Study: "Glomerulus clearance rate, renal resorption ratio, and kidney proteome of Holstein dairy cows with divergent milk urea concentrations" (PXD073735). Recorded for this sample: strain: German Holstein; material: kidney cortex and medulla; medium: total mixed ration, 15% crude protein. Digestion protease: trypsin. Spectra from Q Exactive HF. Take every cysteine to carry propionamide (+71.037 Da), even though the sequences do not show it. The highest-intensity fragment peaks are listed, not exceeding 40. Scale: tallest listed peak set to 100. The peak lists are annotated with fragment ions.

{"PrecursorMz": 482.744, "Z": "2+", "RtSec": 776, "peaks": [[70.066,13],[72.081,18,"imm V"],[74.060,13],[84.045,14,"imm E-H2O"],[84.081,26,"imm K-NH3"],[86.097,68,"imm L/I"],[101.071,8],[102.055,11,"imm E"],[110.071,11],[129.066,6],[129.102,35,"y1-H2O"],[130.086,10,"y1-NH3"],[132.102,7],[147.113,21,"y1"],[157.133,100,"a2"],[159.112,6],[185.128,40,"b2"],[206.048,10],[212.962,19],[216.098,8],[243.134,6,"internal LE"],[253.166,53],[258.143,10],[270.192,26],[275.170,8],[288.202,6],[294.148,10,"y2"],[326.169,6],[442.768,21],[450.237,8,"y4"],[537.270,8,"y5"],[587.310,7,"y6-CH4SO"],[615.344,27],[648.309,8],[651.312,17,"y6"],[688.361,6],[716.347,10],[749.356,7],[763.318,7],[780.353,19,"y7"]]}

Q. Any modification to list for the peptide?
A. Yes, it has oxidation on M8.

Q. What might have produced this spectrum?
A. ALENSGVM(+15.99)K, probability 99%

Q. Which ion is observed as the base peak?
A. The peak at m/z 157.133 is the ion a2, which here means the first 2 residues (AL), charge 1+, minus CO.